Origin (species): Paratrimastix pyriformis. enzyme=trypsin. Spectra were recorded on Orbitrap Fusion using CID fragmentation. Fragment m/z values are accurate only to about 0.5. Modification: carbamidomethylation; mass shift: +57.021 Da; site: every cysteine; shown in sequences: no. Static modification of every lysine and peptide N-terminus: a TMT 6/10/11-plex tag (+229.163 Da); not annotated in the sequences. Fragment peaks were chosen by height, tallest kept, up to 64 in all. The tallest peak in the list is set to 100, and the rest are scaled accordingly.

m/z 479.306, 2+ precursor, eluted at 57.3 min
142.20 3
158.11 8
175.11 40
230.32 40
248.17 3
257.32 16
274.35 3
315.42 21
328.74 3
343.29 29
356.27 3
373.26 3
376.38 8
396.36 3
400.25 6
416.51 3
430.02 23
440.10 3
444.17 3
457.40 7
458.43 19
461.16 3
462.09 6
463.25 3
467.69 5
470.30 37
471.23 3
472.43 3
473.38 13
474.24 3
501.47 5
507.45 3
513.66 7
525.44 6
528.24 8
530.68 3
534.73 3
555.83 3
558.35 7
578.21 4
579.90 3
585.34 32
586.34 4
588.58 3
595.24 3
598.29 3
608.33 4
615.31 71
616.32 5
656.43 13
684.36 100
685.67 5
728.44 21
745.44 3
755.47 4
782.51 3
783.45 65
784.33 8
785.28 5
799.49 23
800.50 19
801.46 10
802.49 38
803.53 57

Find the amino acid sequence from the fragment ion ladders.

Given a precursor m/z of 479.306 and a charge of 2+, the neutral mass equals 956.597 Da.

y series read C-terminus first; origin at water plus a proton (19.018):
y1 175.11: +156.09 = R
y3 373.26: +198.15 = a gap (could be P + T, or V + V, in either order)
y(n) 558.35: +185.09 = a gap (could be A + N, or G + Q, in either order)
y(n) 615.31: +56.96 = G
Delta (MH+ - last y): 342.29 = L/I with the terminal +229.16

b series, N-terminal end first, starting from the mass of a proton (1.007):
b1 343.29: +342.28 = L/I with the terminal +229.16
b2 400.25: +56.96 = G
b3 457.40: +57.15 = G
b4 528.24: +70.84 = A
b5 585.34: +57.10 = G
b6 684.36: +99.02 = V
b7 783.45: +99.09 = V
Delta mass, final b ion to full peptide (MH+ minus water): 156.14 = R

The matched peptide reads IGGAGVVR and has a calculated mass of 956.597 Da. These steps cannot tell L from I.

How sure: 99%
Identified fragments: y_1 +R = 175.11, y_3 +VV = 373.26, y_6 +GAG = 558.35, y_7 +G = 615.31, b_1 +I = 343.29, b_2 +G = 400.25, b_3 +G = 457.40, b_4 +A = 528.24, b_5 +G = 585.34, b_6 +V = 684.36, b_7 +V = 783.45, y_1-NH3 = 158.11, y_3-NH3 = 356.27, y_7-NH3 = 598.29, a_6 = 656.43, a_7 = 755.47, parent-H2O²⁺ = 470.30, b_5 isotope = 586.34, y_7 isotope = 616.32, b_7 isotope = 784.33